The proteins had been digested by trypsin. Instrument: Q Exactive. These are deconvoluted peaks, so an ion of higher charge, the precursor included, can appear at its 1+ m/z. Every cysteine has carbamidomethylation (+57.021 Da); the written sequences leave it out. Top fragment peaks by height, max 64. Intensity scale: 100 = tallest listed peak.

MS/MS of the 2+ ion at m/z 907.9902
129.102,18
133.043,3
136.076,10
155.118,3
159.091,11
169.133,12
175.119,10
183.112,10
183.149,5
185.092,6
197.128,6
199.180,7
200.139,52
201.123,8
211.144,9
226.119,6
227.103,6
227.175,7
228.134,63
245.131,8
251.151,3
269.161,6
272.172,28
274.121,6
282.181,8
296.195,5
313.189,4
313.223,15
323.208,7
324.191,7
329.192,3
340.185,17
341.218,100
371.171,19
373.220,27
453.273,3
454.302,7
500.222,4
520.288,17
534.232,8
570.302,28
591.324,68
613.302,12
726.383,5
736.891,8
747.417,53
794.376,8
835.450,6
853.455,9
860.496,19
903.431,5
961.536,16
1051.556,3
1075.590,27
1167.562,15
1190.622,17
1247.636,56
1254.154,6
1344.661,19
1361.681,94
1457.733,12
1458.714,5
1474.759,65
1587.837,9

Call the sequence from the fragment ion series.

Converting the precursor at m/z 907.9902 (2+) to neutral mass gives 1813.966 Da.

Take water plus a proton (19.018) as the start and read the y series from the C-terminus:
y1 175.119: +156.101 = R
y2 272.172: +97.053 = P
y3 373.220: +101.048 = T
y4 520.288: +147.068 = F
y5 591.324: +71.036 = A
y(n) 747.417: +156.093 = a gap that may be R, or G + V (this step gives no order)
y(n) 860.496: +113.079 = L/I
y(n) 1075.590: +215.094 = a gap that may be N + T, or Q + S (this step gives no order)
y(n) 1190.622: +115.032 = D
y(n) 1247.636: +57.014 = G
y(n) 1361.681: +114.045 = N
y(n) 1474.759: +113.078 = L/I
y(n) 1587.837: +113.078 = L/I
From the final y ion to the whole peptide (MH+): 227.14 = a gap that may be A + R, or L/I + N, or Q + V (this step gives no order)

In the b series, reading runs from the N-terminus and begins at a proton (1.007):
b2 228.134: +227.127 = a gap that may be A + R, or L/I + N, or Q + V (this step gives no order)
b3 341.218: +113.084 = L/I
b4 454.302: +113.084 = L/I

Sequence with mass gaps: <227.127>LLNGD<215.094>L<156.093>AFTPR. I and L are not distinguished.

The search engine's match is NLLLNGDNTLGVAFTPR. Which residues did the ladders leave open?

227.127: NL, 227.127 by calculation
215.094: NT, 215.091 by calculation
156.093: GV, 156.090 by calculation
Total: 1813.969 Da calculated, 1813.966 Da from the precursor.

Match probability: 0.99
What each peak is: 175.119 y1 | 199.180 internal LL-28 | 200.139 a2 | 227.175 internal LL | 228.134 b2 | 272.172 y2 | 313.223 a3 | 323.208 b3-18 | 324.191 b3-17 | 341.218 b3 | 373.220 y3 | 454.302 b4 | 520.288 y4 | 591.324 y5 | 747.417 y7 | 860.496 y8 | 1075.590 y10 | 1190.622 y11 | 1247.636 y12 | 1344.661 y13-17 | 1361.681 y13 | 1457.733 y14-17 | 1474.759 y14 | 1587.837 y15